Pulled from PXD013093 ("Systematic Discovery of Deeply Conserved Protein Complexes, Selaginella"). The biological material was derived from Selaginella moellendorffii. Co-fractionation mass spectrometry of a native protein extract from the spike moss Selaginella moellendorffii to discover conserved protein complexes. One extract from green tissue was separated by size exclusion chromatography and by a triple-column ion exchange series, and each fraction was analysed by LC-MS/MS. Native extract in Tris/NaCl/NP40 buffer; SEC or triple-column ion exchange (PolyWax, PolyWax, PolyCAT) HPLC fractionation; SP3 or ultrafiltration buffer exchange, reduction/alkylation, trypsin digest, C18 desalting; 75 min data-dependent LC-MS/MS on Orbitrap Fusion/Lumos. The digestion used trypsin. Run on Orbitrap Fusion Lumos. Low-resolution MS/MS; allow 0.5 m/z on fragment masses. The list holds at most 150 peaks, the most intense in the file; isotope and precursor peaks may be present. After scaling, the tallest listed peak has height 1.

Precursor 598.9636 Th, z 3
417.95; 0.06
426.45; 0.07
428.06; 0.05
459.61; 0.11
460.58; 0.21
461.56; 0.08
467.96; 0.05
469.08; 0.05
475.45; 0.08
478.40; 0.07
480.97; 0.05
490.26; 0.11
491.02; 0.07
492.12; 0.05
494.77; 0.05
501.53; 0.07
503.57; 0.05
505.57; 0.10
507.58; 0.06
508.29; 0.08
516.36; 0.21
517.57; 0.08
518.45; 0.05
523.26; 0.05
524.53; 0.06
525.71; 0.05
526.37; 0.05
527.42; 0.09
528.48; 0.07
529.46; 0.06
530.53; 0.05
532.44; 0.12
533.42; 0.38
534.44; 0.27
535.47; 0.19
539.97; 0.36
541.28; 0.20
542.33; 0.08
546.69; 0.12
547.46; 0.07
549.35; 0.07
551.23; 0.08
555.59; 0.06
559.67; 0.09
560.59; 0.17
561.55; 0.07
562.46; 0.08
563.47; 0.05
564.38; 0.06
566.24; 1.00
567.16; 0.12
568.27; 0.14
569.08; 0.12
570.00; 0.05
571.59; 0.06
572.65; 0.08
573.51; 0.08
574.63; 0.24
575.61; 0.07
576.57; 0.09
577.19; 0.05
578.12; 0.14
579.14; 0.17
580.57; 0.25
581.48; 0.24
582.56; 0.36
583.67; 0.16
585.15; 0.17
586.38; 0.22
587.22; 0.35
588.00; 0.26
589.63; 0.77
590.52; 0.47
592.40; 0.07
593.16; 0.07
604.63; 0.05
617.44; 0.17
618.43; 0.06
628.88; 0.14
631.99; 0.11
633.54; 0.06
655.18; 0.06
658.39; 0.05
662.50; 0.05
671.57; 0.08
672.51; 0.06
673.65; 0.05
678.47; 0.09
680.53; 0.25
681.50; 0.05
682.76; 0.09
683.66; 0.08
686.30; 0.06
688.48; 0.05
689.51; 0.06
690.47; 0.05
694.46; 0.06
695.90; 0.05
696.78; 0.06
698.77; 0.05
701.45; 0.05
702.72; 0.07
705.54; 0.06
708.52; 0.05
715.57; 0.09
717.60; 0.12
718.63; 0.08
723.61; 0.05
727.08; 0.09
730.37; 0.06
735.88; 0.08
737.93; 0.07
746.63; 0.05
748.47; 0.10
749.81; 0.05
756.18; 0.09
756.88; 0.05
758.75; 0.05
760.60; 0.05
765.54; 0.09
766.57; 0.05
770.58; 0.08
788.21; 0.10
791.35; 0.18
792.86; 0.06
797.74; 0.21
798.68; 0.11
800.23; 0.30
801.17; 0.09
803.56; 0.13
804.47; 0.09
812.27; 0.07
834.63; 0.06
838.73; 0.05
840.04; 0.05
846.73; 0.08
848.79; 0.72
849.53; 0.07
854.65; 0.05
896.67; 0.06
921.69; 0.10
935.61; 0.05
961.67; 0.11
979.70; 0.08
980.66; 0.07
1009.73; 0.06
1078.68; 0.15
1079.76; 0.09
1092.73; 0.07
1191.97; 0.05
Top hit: VPEEHLEDEIAPTTSK
Confidence in the match: 98%
Formula: C77H123N19O30 | Calculated monoisotopic mass: 1793.8683 Da | Mass error: +0.4 ppm | Backbone bonds with an ion: 6 of 15 | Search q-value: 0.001 | Organism: Selaginella moellendorffii | Residues the ladder does not order: P2-E7, I10-A11, T13-K16
Interpreted peaks: 475.45 (b8++); 533.42 (y5); 539.97 (b9++); 566.24 (y15+++); 587.22 (b10-H2O++ or y6-NH3); 631.99 (b11++); 680.53 (b12++); 717.60 (y7); 848.79 (y15++); 961.67 (y9)